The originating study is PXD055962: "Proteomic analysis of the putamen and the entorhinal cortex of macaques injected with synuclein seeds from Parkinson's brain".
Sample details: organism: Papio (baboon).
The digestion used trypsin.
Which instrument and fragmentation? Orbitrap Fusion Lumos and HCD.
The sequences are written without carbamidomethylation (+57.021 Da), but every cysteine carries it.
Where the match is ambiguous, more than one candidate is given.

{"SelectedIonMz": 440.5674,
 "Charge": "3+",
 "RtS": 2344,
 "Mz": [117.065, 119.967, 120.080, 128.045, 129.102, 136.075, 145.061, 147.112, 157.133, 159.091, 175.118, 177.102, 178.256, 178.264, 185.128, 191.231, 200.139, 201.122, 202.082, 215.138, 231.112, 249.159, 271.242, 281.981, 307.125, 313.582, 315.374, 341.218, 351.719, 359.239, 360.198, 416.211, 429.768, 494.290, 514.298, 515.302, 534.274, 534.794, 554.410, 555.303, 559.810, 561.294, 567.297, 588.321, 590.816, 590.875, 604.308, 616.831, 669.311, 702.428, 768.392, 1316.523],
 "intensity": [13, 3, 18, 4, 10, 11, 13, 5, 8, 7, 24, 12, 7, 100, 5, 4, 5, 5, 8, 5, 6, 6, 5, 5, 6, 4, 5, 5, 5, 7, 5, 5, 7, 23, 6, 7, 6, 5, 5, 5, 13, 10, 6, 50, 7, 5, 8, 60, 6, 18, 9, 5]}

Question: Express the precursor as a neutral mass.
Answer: 1318.680 Da [(m/z − 1.00728) × 3].

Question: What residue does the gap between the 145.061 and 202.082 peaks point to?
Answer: Between the peaks lies a gap of 57.021, matching glycine (G), for which the residue mass is 57.021.

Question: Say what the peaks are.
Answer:
117.065	a(2)
120.080	immonium F
145.061	b(2)
157.133	int(LA-CO)
175.118	y(1)
185.128	int(LA)
202.082	b(3)
351.719	y(6)++
359.239	y(3)
429.768	y(7)++
494.290	y(8)++
559.810	y(9)++
588.321	y(10)++
616.831	y(11)++
702.428	y(6)

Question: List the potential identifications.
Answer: SGGMERPFVLAR, probability 0.99

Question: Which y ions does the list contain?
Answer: y1, y3, y6, y7, y8, y9, y10 and y11.

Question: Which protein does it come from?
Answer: Neutral alpha-glucosidase AB (GANAB, A0A096MPA8, Papio anubis), residues 613 to 624.